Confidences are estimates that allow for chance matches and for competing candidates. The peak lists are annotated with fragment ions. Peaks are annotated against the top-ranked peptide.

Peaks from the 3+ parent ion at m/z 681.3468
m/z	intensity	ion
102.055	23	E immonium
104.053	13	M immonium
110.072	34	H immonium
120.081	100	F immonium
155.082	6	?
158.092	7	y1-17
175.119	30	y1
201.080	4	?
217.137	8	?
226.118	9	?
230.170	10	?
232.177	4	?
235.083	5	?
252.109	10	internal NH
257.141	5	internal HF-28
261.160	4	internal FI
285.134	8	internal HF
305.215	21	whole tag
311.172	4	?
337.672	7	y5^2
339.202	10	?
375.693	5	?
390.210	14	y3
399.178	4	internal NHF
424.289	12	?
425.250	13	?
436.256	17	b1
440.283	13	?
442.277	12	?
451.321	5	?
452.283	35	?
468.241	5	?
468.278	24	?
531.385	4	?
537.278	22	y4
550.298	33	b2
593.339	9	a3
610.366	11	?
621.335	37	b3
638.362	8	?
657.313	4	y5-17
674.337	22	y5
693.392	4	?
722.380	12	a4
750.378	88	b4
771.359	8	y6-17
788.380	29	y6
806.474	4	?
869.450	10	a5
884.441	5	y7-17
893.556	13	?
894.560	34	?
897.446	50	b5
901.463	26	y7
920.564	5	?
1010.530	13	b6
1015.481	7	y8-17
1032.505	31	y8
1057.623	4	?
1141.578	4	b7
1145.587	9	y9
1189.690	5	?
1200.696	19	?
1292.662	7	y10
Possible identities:
#1 [+304.2071]-MNAEFIMLNHFSQR | 99%
Modifications: a TMTpro tag on the N-terminus
Mass error: -0.6 ppm
Intensity explained: 71%
Bonds covered: 12 of 13
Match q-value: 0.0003
Source protein: Zinc phosphodiesterase ELAC protein 2 (ELAC2, Q9BQ52)
Protein positions: 715-728
Neutral mass: 2041.019 Da

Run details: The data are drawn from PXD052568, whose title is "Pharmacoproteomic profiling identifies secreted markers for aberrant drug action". Species of origin: Homo sapiens. Conditions of this sample: strain: HepaRG. Protease for the digest: trypsin.